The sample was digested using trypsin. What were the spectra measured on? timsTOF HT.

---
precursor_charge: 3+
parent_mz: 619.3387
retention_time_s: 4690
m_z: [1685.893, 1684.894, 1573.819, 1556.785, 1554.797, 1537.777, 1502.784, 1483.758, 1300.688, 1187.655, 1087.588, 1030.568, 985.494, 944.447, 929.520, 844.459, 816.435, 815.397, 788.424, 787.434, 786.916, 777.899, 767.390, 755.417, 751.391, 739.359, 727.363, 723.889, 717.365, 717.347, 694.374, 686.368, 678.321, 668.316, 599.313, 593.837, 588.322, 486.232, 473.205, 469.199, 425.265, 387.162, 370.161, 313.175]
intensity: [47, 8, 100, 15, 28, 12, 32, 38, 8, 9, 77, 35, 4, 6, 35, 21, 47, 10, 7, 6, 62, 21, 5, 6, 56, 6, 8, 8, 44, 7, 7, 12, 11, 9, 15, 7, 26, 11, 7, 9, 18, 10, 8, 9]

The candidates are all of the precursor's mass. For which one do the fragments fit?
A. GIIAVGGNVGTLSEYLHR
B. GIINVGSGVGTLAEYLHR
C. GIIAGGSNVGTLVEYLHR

Answer: C
Per candidate, the matched b and y ions number 6 for A, 5 for B and 13 for C.

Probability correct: 0.99
Interpreted peaks:
- y3, 425.265
- y4, 588.322
- y10++, 593.837
- y12++, 694.374
- y5, 717.365
- y14++, 751.391
- y15-H2O++, 777.899
- y15++, 786.916
- y6, 816.435
- y7, 929.520
- y8, 1030.568
- y9, 1087.588
- y11, 1300.688
- y14-H2O, 1483.758
- y15-H2O, 1554.797
- y16, 1685.893